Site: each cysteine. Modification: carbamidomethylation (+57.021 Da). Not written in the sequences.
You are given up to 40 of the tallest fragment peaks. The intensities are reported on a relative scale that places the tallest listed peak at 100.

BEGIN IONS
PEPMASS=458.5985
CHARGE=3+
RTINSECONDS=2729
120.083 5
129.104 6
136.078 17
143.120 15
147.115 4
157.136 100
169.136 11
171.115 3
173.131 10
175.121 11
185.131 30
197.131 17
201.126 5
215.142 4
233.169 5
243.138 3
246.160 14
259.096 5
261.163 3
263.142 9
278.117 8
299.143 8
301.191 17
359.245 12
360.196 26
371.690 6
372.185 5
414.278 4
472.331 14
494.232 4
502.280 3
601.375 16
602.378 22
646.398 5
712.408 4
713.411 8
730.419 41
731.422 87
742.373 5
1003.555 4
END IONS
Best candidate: GLTVEEVTELRK (probable, 90%)
Elemental formula: C59H104N16O21; Monoisotopic mass: 1372.7562 Da; Error: +12.7 ppm; Intensity explained: 7%; Protein match: Large ribosomal subunit protein uL10 (rplJ, A0A2R7ZTL2); Residues: 33-44
Fragment assignments:
y1 147.12
y5 646.40
y8 1003.56
y8^2 502.28
b2 171.12
y1-H2O 129.10
a2 143.12

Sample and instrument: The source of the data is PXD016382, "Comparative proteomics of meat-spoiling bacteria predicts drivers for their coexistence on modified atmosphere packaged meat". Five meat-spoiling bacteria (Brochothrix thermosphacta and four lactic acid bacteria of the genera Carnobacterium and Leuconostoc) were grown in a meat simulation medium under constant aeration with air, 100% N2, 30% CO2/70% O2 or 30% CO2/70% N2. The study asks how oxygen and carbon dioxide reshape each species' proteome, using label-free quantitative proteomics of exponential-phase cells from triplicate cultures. Sample details: material: bacterial cells; medium: meat simulation medium; time: exponential growth phase. Digestion: trypsin. Tandem mass spectra were obtained on Q Exactive HF-X by means of HCD fragmentation.